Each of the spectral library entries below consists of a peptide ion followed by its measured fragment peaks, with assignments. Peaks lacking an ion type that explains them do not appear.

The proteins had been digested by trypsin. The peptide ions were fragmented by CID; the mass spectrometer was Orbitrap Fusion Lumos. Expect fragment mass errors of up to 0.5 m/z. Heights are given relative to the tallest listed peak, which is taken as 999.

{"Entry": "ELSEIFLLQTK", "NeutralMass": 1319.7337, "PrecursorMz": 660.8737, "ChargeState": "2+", "masses": [248.1,330.0,376.2,441.1,489.2,554.1,572.1,573.2,602.2,651.8,701.2,749.2,750.4,814.4,844.4,862.3,927.3,945.3,1174.5], "heights": [116,83,318,199,490,300,161,77,357,555,298,999,117,541,129,251,398,289,91], "ann": ["y2","b3","y3","b4-H2O","y4","b5-H2O","b5","b5 isotope","y5","precursor-H2O++","b6-H2O","y6","y6 isotope","b7-H2O","y7-H2O","y7","b8-H2O","b8","b10"]}
Confidence: 99%

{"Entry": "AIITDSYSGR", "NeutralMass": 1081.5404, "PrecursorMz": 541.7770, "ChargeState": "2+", "masses": [185.0,298.2,399.1,449.7,514.1,532.8,569.0,601.1,684.2,785.1,898.2], "heights": [93,108,77,343,74,999,115,83,180,397,556], "ann": ["b2","b3","b4","y8++","b5","precursor-H2O++","y5","b6","y6","y7","y8"]}
Confidence: 98%

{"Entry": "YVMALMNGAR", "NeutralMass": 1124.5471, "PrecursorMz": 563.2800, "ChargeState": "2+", "masses": [235.0,263.1,303.1,394.1,417.0,432.1,437.1,465.1,548.0,554.1,578.0,661.1,709.0,732.1,806.1,863.2,951.3], "heights": [281,348,93,122,299,260,44,194,610,340,326,287,230,279,59,999,51], "ann": ["a2","b2","y3","b3","y4","y8++","a4","b4","y5","precursor-H2O++","b5","y6","b6","y7","b7-NH3","y8","b9"]}
Confidence: 99%